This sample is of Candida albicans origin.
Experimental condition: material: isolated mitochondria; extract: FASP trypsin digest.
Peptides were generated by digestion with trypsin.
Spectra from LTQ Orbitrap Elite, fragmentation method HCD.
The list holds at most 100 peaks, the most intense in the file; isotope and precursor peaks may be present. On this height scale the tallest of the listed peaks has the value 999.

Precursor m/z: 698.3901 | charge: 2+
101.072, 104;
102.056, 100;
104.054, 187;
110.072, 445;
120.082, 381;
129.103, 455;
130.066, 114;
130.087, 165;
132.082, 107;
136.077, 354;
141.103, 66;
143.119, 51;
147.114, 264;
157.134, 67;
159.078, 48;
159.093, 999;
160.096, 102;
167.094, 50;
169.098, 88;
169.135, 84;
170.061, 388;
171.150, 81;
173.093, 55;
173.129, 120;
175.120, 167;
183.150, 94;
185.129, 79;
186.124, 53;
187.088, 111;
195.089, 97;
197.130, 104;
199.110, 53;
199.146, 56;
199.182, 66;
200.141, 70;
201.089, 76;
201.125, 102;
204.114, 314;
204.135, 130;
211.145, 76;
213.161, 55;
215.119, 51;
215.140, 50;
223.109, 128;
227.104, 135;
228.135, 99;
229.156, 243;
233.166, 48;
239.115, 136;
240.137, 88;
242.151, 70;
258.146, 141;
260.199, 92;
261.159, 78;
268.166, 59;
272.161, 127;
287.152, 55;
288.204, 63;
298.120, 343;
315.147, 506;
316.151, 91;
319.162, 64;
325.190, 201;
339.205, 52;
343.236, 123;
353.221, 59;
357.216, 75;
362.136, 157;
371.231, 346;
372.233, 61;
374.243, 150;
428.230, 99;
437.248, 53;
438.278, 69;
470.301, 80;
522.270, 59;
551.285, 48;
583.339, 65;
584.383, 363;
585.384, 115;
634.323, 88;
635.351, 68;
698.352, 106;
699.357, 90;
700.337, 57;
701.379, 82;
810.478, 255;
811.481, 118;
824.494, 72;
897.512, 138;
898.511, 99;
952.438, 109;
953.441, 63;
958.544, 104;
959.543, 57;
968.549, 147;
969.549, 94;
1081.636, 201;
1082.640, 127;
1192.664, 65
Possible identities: {"WQLASPEPINIK": "99%"}
PTMs: none | Chemical formula: C65H102N16O18 | Theoretical neutral mass: 1394.7558 Da | Intensity explained: 43% | Bonds covered: 9 of 11 | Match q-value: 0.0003 | Measured neutral mass: 1394.766 Da | Order not fixed by the main ion series: W1-Q2, P8-I9
Assignments:
101.072 Imm-Q
102.056 Imm-E
129.103 y1-H2O+
130.087 y1-NH3+
147.114 y1+
159.093 Imm-W
160.096 Imm-W 13C
260.199 y2+
272.161 LAS internal
287.152 a2+
298.120 b2-NH3+
315.147 b2+
316.151 b2+ 13C
325.190 PIN internal
357.216 y6++
374.243 y3+
428.230 b3+
438.278 PINI internal
470.301 y4-NH3+
551.285 PEPIN internal
584.383 y5+
585.384 y5+ 13C
810.478 y7+
811.481 y7+ 13C
897.512 y8+
898.511 y8+ 13C
968.549 y9+
969.549 y9+ 13C
1081.636 y10+
1082.640 y10+ 13C
1192.664 y11-NH3+